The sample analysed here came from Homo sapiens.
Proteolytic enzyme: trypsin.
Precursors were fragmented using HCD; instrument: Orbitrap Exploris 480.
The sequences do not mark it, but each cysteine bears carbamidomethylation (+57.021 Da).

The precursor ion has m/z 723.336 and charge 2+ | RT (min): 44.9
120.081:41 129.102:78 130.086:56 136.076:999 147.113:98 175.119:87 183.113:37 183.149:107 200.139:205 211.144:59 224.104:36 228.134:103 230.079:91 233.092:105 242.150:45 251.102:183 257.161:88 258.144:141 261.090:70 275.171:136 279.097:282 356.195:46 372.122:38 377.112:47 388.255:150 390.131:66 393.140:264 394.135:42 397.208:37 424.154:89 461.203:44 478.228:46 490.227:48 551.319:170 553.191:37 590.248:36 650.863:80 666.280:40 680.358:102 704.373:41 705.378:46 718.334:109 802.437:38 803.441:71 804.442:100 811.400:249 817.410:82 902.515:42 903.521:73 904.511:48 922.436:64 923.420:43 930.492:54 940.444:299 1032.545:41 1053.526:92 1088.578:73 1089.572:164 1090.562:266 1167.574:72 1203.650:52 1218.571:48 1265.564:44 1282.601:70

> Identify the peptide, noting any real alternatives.
YDNLEMEYLQK, 99%

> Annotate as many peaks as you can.
136.076 [immonium Y] | 940.444 [y7] | 279.097 [b2] | 393.140 [b3] | 811.400 [y6] | 200.139 [int(NL-CO)] | 251.102 [a2] | 551.319 [y4] | 388.255 [y3] | 258.144 [y2-NH3] | 275.171 [y2] | 228.134 [int(NL)] | 680.358 [y5] | 147.113 [y1] | 1053.526 [y8] | 230.079 [int(DN)] | 424.154 [int(MEY)] | 257.161 [y2-H2O] | 129.102 [y1-H2O] | 1167.574 [y9] | 1282.601 [y10] | 261.090 [b2-H2O] | 390.131 [int(EME)] | 922.436 [y7-H2O] | 130.086 [y1-NH3] | 242.150 [int(LQ)] | 1265.564 [y10-NH3] | 923.420 [y7-NH3] | 372.122 [int(EME-H2O)]

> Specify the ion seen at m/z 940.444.
m/z: 940.444 | Ion: y7 | Description: the last 7 residues (EMEYLQK), charge 1+

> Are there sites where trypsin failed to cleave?
No missed cleavages.

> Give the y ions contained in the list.
y1, y2, y3, y4, y5, y6, y7, y8, y9 and y10.